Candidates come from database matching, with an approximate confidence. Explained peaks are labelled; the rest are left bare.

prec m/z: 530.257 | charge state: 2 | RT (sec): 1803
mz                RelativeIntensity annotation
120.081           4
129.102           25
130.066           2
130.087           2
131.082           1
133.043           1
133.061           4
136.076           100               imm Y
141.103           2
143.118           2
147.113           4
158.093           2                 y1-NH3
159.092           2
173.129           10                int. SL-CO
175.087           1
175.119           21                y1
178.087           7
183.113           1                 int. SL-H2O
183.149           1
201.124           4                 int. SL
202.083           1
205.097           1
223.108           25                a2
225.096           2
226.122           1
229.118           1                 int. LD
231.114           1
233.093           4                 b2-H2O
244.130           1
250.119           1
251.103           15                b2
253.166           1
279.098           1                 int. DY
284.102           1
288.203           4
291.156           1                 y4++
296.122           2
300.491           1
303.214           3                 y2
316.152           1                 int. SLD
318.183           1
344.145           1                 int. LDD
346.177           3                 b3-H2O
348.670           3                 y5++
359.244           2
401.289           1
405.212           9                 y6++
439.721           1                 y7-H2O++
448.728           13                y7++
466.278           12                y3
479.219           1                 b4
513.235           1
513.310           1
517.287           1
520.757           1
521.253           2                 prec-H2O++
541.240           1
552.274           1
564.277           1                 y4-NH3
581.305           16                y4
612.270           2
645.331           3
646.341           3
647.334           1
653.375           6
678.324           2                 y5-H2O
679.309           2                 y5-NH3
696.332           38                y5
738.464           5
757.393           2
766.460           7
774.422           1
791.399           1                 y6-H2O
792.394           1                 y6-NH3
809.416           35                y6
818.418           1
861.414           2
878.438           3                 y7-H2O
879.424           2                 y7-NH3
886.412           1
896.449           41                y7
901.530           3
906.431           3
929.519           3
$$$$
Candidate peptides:
  YSLDDYKR, probability 99%
Mods: none
Elemental formula: C47H70N12O16
Monoisotopic mass: 1058.5033 Da
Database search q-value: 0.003
Measured neutral mass: 1058.499 Da
Residues whose order the peaks leave open: none

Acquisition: The sample was obtained from Dicentrarchus labrax. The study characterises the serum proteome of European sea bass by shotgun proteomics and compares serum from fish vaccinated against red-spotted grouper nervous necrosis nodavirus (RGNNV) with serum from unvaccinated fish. Experimental condition: material: blood serum. Protease used: trypsin. Data were collected on Orbitrap Exploris 480.